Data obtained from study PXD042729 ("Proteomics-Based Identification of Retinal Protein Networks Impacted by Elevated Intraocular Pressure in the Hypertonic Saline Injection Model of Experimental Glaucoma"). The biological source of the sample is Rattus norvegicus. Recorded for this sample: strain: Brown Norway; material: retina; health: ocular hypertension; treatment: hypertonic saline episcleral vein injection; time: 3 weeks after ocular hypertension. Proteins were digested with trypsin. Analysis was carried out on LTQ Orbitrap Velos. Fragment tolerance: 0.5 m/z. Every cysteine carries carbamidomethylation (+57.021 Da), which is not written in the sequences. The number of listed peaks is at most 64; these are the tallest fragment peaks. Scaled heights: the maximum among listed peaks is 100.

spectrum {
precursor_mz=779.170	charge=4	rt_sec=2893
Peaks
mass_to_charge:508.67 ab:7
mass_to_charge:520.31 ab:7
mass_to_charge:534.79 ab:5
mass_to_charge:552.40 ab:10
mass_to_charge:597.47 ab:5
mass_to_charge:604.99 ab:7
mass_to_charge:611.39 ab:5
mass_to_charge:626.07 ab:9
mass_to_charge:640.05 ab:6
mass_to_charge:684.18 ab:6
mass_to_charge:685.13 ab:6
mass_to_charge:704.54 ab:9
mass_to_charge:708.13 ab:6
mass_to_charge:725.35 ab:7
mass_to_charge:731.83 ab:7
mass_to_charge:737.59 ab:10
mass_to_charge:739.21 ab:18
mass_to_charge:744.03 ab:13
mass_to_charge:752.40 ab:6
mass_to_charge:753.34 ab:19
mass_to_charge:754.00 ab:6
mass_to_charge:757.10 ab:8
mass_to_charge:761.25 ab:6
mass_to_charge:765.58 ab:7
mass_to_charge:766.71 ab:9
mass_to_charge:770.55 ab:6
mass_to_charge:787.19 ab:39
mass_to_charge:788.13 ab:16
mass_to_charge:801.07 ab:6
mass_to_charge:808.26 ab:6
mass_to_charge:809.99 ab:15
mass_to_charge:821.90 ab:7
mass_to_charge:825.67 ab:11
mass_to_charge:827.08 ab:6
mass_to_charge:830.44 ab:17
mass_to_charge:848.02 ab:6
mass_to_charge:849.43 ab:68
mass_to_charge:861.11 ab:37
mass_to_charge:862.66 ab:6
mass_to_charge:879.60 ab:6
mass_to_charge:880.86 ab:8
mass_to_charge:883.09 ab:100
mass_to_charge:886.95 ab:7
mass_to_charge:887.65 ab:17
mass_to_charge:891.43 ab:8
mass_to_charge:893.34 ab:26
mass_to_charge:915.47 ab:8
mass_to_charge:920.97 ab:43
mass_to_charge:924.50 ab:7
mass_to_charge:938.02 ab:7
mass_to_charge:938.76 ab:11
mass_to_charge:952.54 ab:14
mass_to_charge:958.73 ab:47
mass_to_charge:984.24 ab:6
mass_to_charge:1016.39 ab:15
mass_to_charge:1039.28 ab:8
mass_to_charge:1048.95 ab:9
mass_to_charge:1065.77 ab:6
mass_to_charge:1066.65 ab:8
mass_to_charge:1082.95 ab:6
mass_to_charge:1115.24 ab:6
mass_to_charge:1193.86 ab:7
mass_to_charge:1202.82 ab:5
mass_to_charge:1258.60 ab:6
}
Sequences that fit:
- VAGWALVLAGTGIGLMVLHAEMLWFLGCK (uncertain)
Neutral mass: 3112.651 Da
Interpreted peaks: y6 (809.99), y16^2+ (952.54), b11 (1039.28), y23^2+ (1258.60)